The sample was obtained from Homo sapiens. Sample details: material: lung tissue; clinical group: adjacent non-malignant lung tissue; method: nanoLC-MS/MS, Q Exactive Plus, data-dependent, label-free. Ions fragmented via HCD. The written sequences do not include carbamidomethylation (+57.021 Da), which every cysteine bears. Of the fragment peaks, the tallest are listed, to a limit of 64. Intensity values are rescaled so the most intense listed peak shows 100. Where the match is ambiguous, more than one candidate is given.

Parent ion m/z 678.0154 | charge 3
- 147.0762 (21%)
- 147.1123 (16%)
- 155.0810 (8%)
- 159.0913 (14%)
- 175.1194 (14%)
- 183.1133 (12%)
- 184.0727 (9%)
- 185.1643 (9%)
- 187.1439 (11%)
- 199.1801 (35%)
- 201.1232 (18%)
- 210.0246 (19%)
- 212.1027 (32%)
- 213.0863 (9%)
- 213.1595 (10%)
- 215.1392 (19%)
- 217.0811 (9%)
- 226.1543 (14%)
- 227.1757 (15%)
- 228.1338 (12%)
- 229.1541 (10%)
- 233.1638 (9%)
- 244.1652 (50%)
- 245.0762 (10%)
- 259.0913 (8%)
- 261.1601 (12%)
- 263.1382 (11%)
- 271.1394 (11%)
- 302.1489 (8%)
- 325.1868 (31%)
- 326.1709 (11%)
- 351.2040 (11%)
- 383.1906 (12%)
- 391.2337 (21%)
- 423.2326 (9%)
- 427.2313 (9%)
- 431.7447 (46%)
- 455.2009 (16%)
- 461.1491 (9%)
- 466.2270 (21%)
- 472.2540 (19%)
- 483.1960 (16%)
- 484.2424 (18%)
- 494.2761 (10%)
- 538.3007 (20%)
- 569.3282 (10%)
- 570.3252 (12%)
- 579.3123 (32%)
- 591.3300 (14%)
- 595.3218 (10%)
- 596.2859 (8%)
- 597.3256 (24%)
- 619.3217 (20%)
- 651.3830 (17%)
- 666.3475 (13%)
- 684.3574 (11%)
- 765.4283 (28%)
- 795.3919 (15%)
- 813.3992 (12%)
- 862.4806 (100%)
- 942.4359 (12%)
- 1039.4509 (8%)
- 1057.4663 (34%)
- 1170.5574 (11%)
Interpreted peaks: 147.1123 y1, 244.1652 y2, 391.2337 y3, 538.3007 y4, 651.3830 y5, 765.4283 y6, 862.4806 y7, 431.7447 y7^2+, 213.0863 b2, 326.1709 b3, 383.1906 b4, 484.2424 b5, 597.3256 b6, 684.3574 b7, 813.3992 b8, 942.4359 b9, 1057.4663 b10, 1170.5574 b11, 226.1543 y2-H2O, 423.2326 y7-NH3^2+, 466.2270 b5-H2O, 579.3123 b6-H2O, 666.3475 b7-H2O, 795.3919 b8-H2O, 1039.4509 b10-H2O, 569.3282 a6, 183.1133 IS-H2O internal, 187.1439 TI-CO internal, 201.1232 IS internal, 212.1027 PN internal, 215.1392 TI internal, 217.0811 SE internal, 228.1338 NL internal, 233.1638 LF-CO internal, 245.0762 ED internal, 259.0913 EE internal, 261.1601 LF internal, 325.1868 LPN internal, 461.1491 SEED internal, 472.2540 PNLF internal, 619.3217 PNLFF internal
Top candidate: DPLGTISEEDLPNLFFPK, fairly confident or PDLGTISEEDLPNLFFPK, doubtful
The peaks leave doubt about the order of one residue pair.
Modified residues: none
Error: +2.1 ppm
Matched intensity: 73%
Taxon: Homo sapiens
Measured neutral mass: 2031.024 Da
Residues whose order the peaks leave open: D1-P2